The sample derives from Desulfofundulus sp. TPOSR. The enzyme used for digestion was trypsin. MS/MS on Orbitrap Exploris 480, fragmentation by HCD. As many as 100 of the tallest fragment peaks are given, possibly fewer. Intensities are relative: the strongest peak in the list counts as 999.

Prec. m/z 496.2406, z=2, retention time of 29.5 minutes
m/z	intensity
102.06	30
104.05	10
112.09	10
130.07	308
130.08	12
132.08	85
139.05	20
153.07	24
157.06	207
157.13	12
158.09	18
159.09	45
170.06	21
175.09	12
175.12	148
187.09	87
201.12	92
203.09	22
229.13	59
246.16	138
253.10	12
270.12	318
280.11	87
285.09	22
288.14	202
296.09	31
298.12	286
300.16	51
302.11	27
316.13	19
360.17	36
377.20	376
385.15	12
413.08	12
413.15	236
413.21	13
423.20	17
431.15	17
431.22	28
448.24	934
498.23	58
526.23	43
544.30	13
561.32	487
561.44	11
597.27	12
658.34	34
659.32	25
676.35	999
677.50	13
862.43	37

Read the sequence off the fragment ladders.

The precursor has m/z 496.2406 and charge 2+, which gives a neutral mass of 990.467 Da.

y series read C-terminus first; origin at water plus a proton (19.018):
y1 175.12: +156.10 = R
y2 246.16: +71.04 = A
y3 377.20: +131.04 = M
y4 448.24: +71.04 = A
y5 561.32: +113.08 = L/I
y6 676.35: +115.03 = D
y7 862.43: +186.08 = W
Difference between MH+ and the last y ion: 129.04 = E

The peptide matched here is EWDLAMAR; its mass is calculated as 990.459 Da. These steps cannot tell L from I.

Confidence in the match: 0.99
Ions assigned: 175.12 -> y1, 246.16 -> y2, 377.20 -> y3, 448.24 -> y4, 561.32 -> y5, 676.35 -> y6, 862.43 -> y7, 316.13 -> b2, 158.09 -> y1-NH3, 229.13 -> y2-NH3, 360.17 -> y3-NH3, 544.30 -> y5-NH3, 658.34 -> y6-H2O, 659.32 -> y6-NH3, 423.20 -> y7-NH3(2+), 298.12 -> b2-H2O, 413.15 -> b3-H2O, 526.23 -> b4-H2O, 597.27 -> b5-H2O, 102.06 -> a1, 288.14 -> a2, 175.09 -> internal-AM-CO, 203.09 -> internal-AM, 300.16 -> internal-DLA, 302.11 -> internal-WD, 104.05 -> Imm-M, 112.09 -> Imm-R-NH3, 159.09 -> Imm-W